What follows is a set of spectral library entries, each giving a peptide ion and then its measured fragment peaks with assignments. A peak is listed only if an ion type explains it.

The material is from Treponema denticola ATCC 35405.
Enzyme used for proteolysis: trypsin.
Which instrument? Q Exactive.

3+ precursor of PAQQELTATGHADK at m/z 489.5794
    129.102[100] [y1-H2O]
    130.086[30] [y1-NH3]
    141.102[44] [a2]
    145.097[19] [TA-CO internal]
    147.113[44] [y1]
    167.093[10] [y3^2]
    169.097[28] [b2]
    173.092[10] [TA internal]
    195.089[20] [GH internal]
    197.128[16] [LT-H2O internal]
    200.103[17] [AQ internal]
    209.104[21] [HA internal]
    215.139[33] [LT internal]
    240.098[32] [QE-H2O internal]
    257.124[13] [QQ internal]
    258.109[14] [QE internal]
    262.140[13] [y2]
    266.126[11] [GHA internal]
    296.136[28] [TGH internal]
    297.156[64] [b3]
    324.130[13] [HAD internal]
    333.177[33] [y3]
    367.173[29] [ATGH internal]
    381.149[12] [GHAD internal]
    408.187[14] [b4-NH3]
    425.214[59] [b4]
    470.235[25] [y4]
    526.261[11] [a5]
    527.256[37] [y5]
    537.231[15] [b5-NH3]
    554.257[79] [b5]
    628.305[49] [y6]
    667.345[12] [b6]
    681.330[9] [y7-H2O]
    699.342[45] [y7]
    782.382[10] [y8-H2O]
    800.389[43] [y8]
How sure: 99%

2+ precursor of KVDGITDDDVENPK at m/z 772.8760
    129.102[100] [y1-H2O]
    130.086[10] [y1-NH3]
    147.113[24] [y1]
    210.161[6] [b2-H2O]
    226.155[18] [y2-H2O]
    228.171[6] [b2]
    244.166[54] [y2]
    272.125[5] [VDG internal]
    330.128[10] [DDV internal]
    341.181[11] [y3-NH3]
    343.198[9] [b3]
    346.090[5] [DDD internal]
    358.208[19] [y3]
    385.209[18] [VDGI internal]
    447.137[11] [TDDD internal]
    469.242[5] [y4-H2O]
    485.309[13] [a5]
    487.251[10] [y4]
    513.304[7] [b5]
    586.319[7] [y5]
    701.352[5] [y6]
    931.410[7] [y8]
    959.431[11] [b9]
    1032.448[16] [y9]
    1202.563[6] [y11]
    1317.578[10] [y12]
How sure: 99%